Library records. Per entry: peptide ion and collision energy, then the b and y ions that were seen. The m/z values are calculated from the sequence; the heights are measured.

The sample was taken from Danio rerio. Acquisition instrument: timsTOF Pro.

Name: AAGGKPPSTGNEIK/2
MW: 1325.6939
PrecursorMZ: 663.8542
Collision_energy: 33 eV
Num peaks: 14
257.124 19 b4
260.197 19 y2
385.219 36 b5
482.272 37 b6
503.282 19 y4
560.304 32 y5
661.352 8 y6
666.357 27 b8
748.384 8 y7
767.405 30 b9
845.436 16 y8
942.489 100 y9
1067.512 33 b12
1180.596 13 b13

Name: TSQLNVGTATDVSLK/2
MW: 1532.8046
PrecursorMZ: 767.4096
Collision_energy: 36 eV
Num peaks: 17
317.146 100 b3
347.229 59 y3
430.230 62 b4
446.297 85 y4
544.273 61 b5
561.324 24 y5
643.341 95 b6
662.372 26 y6
700.362 31 b7
733.409 52 y7
834.457 27 y8
891.478 19 y9
990.547 41 y10
1088.522 47 b11
1104.589 82 y11
1217.674 41 y12
1274.622 36 b13

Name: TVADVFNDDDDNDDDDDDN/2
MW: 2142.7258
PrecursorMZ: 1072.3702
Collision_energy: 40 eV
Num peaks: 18
248.088 61 y2
272.160 12 b3
363.115 28 y3
387.187 67 b4
478.142 80 y4
486.256 59 b5
593.169 56 y5
633.324 37 b6
708.195 31 y6
747.367 100 b7
823.222 12 y7
862.394 93 b8
937.265 27 y8
977.421 28 b9
1052.292 32 y9
1092.448 33 b10
1282.346 52 y11
1321.518 15 b12

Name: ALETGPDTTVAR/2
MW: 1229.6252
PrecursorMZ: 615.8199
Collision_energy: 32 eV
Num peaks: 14
246.156 40 y2
314.171 28 b3
345.224 22 y3
415.219 60 b4
446.272 31 y4
472.240 60 b5
547.320 58 y5
569.293 8 b6
662.347 44 y6
759.400 100 y7
785.368 15 b8
816.421 40 y8
917.469 53 y9
1046.511 14 y10

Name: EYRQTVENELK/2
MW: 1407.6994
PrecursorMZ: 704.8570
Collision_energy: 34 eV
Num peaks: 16
260.197 42 y2
293.113 15 b2
389.239 44 y3
449.214 36 b3
503.282 100 y4
577.273 25 b4
632.325 43 y5
678.321 27 b5
731.393 29 y6
777.389 75 b6
832.441 27 y7
906.432 30 b7
960.500 14 y8
1020.474 47 b8
1149.517 21 b9
1262.601 9 b10

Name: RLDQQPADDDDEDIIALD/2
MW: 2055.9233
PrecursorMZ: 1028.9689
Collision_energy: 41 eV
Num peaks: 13
247.129 58 y2
270.192 32 b2
318.166 60 y3
385.219 23 b3
431.250 57 y4
513.278 19 b4
544.334 56 y5
641.337 100 b5
659.361 11 y6
738.389 25 b6
809.426 26 b7
903.431 29 y8
1154.507 10 b10

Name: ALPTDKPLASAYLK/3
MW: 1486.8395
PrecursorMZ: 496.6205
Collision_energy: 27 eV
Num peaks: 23
185.128 42 b2
260.197 70 y2
282.181 66 b3
313.679 77 b6++
326.687 66 y6++
383.229 39 b4
423.260 60 y3
431.755 100 y8++
454.266 68 b9++
494.297 39 y4
495.803 67 y9++
553.316 49 y10++
581.329 59 y5
603.840 45 y11++
626.351 8 b6
652.366 75 y6
723.404 45 b7
765.451 9 y7
836.488 26 b8
862.503 92 y8
990.598 19 y9
1105.625 32 y10
1206.673 8 y11

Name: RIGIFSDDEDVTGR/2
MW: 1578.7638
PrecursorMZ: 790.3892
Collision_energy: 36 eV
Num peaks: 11
432.257 100 y4
440.298 24 b4
547.283 62 y5
674.398 32 b6
676.326 27 y6
789.425 84 b7
791.353 62 y7
906.380 35 y8
993.412 68 y9
1140.480 97 y10
1148.522 30 b10

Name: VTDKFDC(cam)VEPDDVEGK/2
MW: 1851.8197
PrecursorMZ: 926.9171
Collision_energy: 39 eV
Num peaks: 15
201.123 34 b2
316.150 86 b3
333.177 50 y3
432.245 78 y4
444.245 72 b4
547.272 53 y5
591.314 45 b5
706.341 17 b6
759.352 100 y7
866.371 74 b7
888.395 45 y8
965.440 81 b8
1094.482 50 b9
1147.494 19 y10
1191.535 34 b10

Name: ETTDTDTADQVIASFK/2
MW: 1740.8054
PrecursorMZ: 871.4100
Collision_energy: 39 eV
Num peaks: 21
294.181 43 y2
332.145 80 b3
381.213 62 y3
447.172 67 b4
452.250 100 y4
548.220 22 b5
565.334 66 y5
663.247 68 b6
664.403 43 y6
764.294 41 b7
792.461 92 y7
835.332 14 b8
907.488 62 y8
950.359 46 b9
978.525 49 y9
1078.417 24 b10
1079.573 24 y10
1177.485 13 b11
1194.600 49 y11
1295.648 11 y12
1612.770 10 y15

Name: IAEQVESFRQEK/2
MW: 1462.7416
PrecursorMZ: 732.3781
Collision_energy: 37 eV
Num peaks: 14
276.155 52 y2
314.171 66 b3
404.214 73 y3
442.230 20 b4
541.298 43 b5
560.315 41 y4
670.341 23 b6
707.383 64 y5
794.416 52 y6
923.458 100 y7
1022.527 52 y8
1150.585 48 y9
1279.628 23 y10
1350.665 52 y11